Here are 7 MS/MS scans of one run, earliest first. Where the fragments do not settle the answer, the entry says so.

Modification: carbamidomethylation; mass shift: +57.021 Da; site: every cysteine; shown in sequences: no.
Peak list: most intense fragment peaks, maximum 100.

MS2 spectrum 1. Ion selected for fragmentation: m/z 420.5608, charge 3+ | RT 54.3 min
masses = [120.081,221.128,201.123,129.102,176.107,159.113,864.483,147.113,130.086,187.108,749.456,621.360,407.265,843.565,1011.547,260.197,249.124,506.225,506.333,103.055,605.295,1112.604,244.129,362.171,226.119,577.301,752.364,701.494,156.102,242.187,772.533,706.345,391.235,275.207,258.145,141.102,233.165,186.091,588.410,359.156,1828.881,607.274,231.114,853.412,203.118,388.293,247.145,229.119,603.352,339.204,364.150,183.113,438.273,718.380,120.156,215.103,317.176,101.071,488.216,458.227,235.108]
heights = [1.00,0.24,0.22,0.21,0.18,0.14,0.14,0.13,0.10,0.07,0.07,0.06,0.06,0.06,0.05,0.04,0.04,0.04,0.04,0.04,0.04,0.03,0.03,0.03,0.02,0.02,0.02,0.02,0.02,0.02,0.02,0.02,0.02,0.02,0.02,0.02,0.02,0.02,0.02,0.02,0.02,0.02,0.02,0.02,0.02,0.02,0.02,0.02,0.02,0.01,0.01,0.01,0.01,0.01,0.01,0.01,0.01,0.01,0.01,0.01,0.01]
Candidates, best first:
- FTFDKDVFLK, probability 0.99
Elemental formula: C62H90N12O16
Calculated monoisotopic mass: 1258.6598 Da
Mass error: +0.6 ppm
Share of listed intensity explained: 69%
Fragment ions:
- Imm-F, 120.08
- y1-18, 129.10
- y1-17, 130.09
- y1, 147.11
- internal DV-28, 187.11
- internal DV, 215.10
- a2, 221.13
- b2-18, 231.11
- y2-18, 242.19
- internal DK, 244.13
- internal VF, 247.15
- b2, 249.12
- y2, 260.20
- internal DKD, 359.16
- internal DVF, 362.17
- internal TFD, 364.15
- y3, 407.27
- internal DKDV, 458.23
- internal FDKD, 506.23
- y4, 506.33
- y5-18, 603.35
- y5, 621.36
- y6, 749.46
- b7, 853.41
- y7, 864.48
- y8, 1011.55
- y9, 1112.60
Probable co-eluting peptide: DISVAALTVLKK, charge 3, m/z 419.93; its peaks: b2 229.12, y2 275.21, y3 388.29, y5 588.41, y6 701.49, y7 772.53, y8 843.57

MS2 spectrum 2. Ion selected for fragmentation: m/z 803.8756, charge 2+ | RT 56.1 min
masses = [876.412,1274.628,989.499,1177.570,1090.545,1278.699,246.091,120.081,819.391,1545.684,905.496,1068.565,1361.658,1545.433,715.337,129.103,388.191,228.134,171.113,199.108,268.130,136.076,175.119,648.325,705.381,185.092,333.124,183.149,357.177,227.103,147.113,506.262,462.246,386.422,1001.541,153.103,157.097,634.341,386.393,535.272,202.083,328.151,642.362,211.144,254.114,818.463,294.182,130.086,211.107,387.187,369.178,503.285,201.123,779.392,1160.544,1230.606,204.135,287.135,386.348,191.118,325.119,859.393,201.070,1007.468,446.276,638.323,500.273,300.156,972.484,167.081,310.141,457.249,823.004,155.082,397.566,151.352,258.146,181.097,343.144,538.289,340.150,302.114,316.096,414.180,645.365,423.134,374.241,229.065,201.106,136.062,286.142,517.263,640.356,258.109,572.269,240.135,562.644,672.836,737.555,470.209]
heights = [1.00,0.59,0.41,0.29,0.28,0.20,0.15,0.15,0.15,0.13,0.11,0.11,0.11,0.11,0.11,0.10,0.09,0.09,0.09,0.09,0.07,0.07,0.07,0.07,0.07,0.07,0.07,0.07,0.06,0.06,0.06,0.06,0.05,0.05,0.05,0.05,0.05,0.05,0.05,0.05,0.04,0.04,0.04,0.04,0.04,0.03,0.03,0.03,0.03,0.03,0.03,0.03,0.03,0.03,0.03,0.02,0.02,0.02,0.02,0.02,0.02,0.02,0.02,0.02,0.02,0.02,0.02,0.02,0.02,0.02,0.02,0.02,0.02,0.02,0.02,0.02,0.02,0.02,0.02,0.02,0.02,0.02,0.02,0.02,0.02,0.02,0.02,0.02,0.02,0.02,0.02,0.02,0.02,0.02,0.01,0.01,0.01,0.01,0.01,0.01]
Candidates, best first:
- MNSPSTLGGNWTWR, probability 0.99
Elemental formula: C70H103N21O21S
Calculated monoisotopic mass: 1605.7358 Da
Mass error: +0.5 ppm
Share of listed intensity explained: 55%
Fragment ions:
- internal SP-28, 157.10
- internal SP-18, 167.08
- internal LG, 171.11
- y1, 175.12
- internal SP, 185.09
- internal NS, 202.08
- internal LGG, 228.13
- b2-17, 229.07
- b2, 246.09
- internal PST-18, 268.13
- internal PST, 286.14
- b3-17, 316.10
- b3, 333.12
- y3, 462.25
- y4, 648.33
- y6, 819.39
- y7-17, 859.39
- y7, 876.41
- y8, 989.50
- y9, 1090.55
- y10-17, 1160.54
- y10, 1177.57
- y11, 1274.63
- y12, 1361.66

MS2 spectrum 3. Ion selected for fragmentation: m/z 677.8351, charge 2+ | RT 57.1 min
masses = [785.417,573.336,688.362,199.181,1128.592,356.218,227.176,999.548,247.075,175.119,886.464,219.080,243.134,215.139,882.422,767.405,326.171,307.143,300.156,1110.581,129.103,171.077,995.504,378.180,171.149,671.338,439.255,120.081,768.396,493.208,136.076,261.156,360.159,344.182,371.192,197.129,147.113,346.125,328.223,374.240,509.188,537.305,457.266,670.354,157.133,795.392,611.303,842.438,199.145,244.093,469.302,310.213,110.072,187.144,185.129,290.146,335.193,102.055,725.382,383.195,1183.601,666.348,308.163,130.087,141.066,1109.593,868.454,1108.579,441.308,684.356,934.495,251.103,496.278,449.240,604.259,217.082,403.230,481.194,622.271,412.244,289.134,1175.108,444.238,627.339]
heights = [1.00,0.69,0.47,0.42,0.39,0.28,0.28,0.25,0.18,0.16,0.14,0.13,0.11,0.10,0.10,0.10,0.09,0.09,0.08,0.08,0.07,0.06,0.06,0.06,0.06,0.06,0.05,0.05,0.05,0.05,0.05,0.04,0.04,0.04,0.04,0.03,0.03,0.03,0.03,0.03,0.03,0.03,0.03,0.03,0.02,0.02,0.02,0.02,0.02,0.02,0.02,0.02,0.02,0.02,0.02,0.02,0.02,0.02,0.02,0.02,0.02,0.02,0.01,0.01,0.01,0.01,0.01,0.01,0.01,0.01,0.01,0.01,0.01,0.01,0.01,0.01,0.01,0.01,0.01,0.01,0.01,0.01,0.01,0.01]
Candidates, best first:
- DMLLSEEYLNK, probability 0.90
Elemental formula: C59H95N13O21S
Calculated monoisotopic mass: 1353.6486 Da
Mass error: +5.2 ppm
Share of listed intensity explained: 12%
Fragment ions:
- Imm-E, 102.06
- y1-18, 129.10
- y1-17, 130.09
- Imm-Y, 136.08
- y1, 147.11
- a2, 219.08
- b2, 247.08
- y2, 261.16
- b3, 360.16
- y3, 374.24
- y4, 537.31
- y5, 666.35
- y6, 795.39
- y7, 882.42
- y8, 995.50
- y9, 1108.58

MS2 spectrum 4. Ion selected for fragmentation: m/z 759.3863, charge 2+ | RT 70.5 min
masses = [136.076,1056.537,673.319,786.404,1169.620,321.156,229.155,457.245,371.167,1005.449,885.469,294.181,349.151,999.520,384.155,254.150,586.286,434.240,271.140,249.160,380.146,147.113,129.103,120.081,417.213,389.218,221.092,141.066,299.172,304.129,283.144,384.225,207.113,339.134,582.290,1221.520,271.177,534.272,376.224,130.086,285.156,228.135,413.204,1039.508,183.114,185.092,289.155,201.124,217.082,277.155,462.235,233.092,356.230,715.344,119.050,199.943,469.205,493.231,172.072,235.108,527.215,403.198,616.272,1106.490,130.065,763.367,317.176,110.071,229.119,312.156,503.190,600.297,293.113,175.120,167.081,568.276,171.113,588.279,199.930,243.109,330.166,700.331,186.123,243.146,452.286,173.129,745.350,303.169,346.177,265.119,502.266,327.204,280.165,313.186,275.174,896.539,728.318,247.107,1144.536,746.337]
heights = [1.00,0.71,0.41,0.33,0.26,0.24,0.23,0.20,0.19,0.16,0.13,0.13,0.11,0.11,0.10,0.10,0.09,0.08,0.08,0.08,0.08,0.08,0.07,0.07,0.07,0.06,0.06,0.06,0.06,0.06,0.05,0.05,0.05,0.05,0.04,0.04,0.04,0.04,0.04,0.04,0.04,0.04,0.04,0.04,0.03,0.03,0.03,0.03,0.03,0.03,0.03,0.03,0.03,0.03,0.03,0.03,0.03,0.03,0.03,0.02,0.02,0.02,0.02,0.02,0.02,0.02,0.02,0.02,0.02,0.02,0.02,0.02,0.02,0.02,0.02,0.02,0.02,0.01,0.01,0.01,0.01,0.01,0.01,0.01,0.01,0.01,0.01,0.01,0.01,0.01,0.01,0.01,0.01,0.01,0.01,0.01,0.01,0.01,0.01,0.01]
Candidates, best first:
- GGAYLGNVISEYFK, probability 0.99
Elemental formula: C71H104N16O21
Calculated monoisotopic mass: 1516.7562 Da
Mass error: +1.2 ppm
Share of listed intensity explained: 68%
Fragment ions:
- Imm-F, 120.08
- y1-18, 129.10
- y1-17, 130.09
- Imm-Y, 136.08
- y1, 147.11
- internal LG, 171.11
- internal GN, 172.07
- internal IS-28, 173.13
- internal IS-18, 183.11
- internal IS, 201.12
- internal AY-28, 207.11
- internal SE, 217.08
- internal AY, 235.11
- internal EY-28, 265.12
- internal GNV, 271.14
- y2-17, 277.16
- internal LGN, 285.16
- internal EY, 293.11
- y2, 294.18
- internal ISE-18, 312.16
- a4, 321.16
- internal NVI, 327.20
- internal ISE, 330.17
- b4, 349.15
- internal SEY, 380.15
- internal LGNV, 384.23
- a5, 434.24
- y3, 457.25
- b5, 462.24
- internal ISEY, 493.23
- internal SEYF, 527.22
- y4-18, 568.28
- y4, 586.29
- b7-17, 616.27
- y5, 673.32
- b8-17, 715.34
- y6, 786.40
- y7, 885.47
- y8, 999.52
- y9-17, 1039.51
- y9, 1056.54
- y10, 1169.62

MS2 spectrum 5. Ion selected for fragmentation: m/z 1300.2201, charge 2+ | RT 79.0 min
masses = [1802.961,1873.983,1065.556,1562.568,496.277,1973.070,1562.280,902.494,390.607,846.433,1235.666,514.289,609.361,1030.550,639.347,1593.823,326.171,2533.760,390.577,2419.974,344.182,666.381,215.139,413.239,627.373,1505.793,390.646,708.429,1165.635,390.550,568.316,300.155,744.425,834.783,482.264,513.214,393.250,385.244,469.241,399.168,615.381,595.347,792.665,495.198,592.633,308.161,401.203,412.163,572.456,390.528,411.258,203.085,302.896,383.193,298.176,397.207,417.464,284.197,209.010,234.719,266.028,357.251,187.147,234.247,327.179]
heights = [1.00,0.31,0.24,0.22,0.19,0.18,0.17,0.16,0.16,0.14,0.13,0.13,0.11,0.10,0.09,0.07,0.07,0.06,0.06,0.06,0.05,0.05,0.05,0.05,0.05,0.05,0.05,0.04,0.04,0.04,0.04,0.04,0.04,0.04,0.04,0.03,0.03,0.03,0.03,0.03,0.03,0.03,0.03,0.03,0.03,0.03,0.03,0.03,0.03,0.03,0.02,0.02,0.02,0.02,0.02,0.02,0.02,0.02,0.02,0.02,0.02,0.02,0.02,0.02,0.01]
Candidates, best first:
- EITIGIVAPLSGNVAVYGTEALNGIK, probability 0.70
- EITGIIVAPLSGNVAVYGTEALNGIK, probability 0.20
These differ by one swap of neighbours.
Fragment ions, taking the likeliest candidate:
- a2, 215.14
- internal IGI, 284.20
- internal PLS, 298.18
- b3-18, 326.17
- b3, 344.18
- internal ITIG, 385.24
- internal PLSGN, 469.24
- b5-18, 496.28
- b5, 514.29
- b6-18, 609.36
- y6, 615.38
- b6, 627.37
- b7-18, 708.43
- y7, 744.43
- y9, 902.49
- y10, 1065.56
- y12, 1235.67
- y15, 1505.79
- y18, 1802.96
- y19, 1873.98
- y20, 1973.07

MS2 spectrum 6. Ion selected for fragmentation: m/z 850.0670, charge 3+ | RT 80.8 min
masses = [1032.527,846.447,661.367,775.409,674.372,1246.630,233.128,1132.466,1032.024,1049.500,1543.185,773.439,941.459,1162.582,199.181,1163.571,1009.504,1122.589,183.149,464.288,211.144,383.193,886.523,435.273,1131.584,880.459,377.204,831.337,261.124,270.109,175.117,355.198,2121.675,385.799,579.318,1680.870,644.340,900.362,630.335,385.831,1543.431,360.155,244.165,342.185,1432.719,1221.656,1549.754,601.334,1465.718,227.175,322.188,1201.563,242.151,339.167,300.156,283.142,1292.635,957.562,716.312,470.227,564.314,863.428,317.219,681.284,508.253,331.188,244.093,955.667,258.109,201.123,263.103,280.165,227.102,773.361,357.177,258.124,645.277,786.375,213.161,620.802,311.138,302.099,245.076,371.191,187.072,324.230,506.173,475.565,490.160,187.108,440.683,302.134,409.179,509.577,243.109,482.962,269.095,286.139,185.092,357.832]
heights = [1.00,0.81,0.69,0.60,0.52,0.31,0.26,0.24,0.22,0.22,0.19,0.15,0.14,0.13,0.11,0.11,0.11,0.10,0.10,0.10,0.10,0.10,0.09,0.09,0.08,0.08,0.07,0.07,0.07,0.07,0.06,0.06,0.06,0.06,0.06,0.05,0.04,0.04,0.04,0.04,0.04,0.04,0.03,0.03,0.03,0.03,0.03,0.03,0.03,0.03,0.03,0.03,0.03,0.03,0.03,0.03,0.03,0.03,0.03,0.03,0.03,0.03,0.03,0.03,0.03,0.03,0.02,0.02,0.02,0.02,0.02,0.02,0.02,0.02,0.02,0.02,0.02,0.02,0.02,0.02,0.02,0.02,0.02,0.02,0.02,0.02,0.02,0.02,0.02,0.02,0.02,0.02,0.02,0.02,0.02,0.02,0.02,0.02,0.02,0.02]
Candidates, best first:
- GDIPIMMNEDSVDVWANPELFR, probability 0.99
Elemental formula: C112H170N28O36S2
Calculated monoisotopic mass: 2547.1774 Da
Mass error: +0.7 ppm
Share of listed intensity explained: 50%
Fragment ions:
- y1, 175.12
- internal IP-28, 183.15
- internal SV, 187.11
- internal IP, 211.14
- internal PE, 227.10
- internal NE, 244.09
- internal ED, 245.08
- internal WA, 258.12
- internal ANP, 283.14
- b3, 286.14
- internal DSV, 302.13
- y2, 322.19
- y5^2, 331.19
- internal PIM, 342.19
- a4, 355.20
- b4, 383.19
- y3, 435.27
- internal MNED, 490.16
- internal MMNE, 506.17
- y8-17^2, 508.25
- y4, 564.31
- y5-17, 644.34
- y5, 661.37
- internal PIMMNE, 716.31
- y6, 775.41
- y7, 846.45
- y8, 1032.53
- y9, 1131.58
- y10, 1246.63
- y12, 1432.72
Probable co-eluting peptide: ILPYPGDISKDEVIEGMIDFAVK, charge 3, m/z 850.45; its peaks: b2 227.18, y3 317.22, b3 324.23, y4 464.29, y5 579.32, y8 880.46, y9 1009.50, y10 1122.59, y11 1221.66, y13 1465.72

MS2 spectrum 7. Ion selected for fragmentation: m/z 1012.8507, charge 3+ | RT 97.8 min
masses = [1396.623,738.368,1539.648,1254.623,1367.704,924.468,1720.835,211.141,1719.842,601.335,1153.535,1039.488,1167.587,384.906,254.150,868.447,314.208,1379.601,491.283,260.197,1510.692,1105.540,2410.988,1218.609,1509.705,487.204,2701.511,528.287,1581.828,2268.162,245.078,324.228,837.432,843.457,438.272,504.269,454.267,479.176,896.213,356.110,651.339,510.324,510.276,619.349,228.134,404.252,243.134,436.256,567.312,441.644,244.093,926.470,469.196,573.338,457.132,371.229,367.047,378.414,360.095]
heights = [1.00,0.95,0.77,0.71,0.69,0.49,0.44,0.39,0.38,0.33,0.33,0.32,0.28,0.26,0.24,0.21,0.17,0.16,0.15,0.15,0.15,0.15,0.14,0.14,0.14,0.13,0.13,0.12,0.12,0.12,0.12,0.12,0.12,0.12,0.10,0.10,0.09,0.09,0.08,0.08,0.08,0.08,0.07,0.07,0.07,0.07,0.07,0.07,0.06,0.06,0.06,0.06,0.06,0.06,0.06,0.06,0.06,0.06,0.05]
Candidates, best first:
- GTLFSLLEEDIVPIINENDSVSFDEIK, probability 0.99
Elemental formula: C136H214N30O48
Calculated monoisotopic mass: 3035.5227 Da
Mass error: +2.5 ppm
Share of listed intensity explained: 55%
Fragment ions:
- internal IN, 228.13
- internal LE, 243.13
- internal NE, 244.09
- internal ED, 245.08
- b3-18, 254.15
- y2, 260.20
- internal SLL, 314.21
- internal PII, 324.23
- y3-18, 371.23
- internal PIIN, 438.27
- internal SFDE, 479.18
- internal LEED, 487.20
- y4, 504.27
- internal PIINE, 567.31
- b6-18, 601.34
- b6, 619.35
- y5, 651.34
- y6, 738.37
- y7, 837.43
- b8-18, 843.46
- y8, 924.47
- y9, 1039.49
- b10, 1105.54
- y10, 1153.54
- y12-17, 1379.60
- y12, 1396.62
- y13, 1509.71
- y15, 1719.84
- y15+i, 1720.84

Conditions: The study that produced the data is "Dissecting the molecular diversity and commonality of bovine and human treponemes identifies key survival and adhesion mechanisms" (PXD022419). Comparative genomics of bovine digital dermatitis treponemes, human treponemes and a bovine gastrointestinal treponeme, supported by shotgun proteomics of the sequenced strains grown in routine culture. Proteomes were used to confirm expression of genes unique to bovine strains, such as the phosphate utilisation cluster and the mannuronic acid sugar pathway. Sample conditions: organism: Treponema phagedenis; material: cell pellet. Enzymatic digestion was performed using trypsin. Instrument of acquisition: Q Exactive.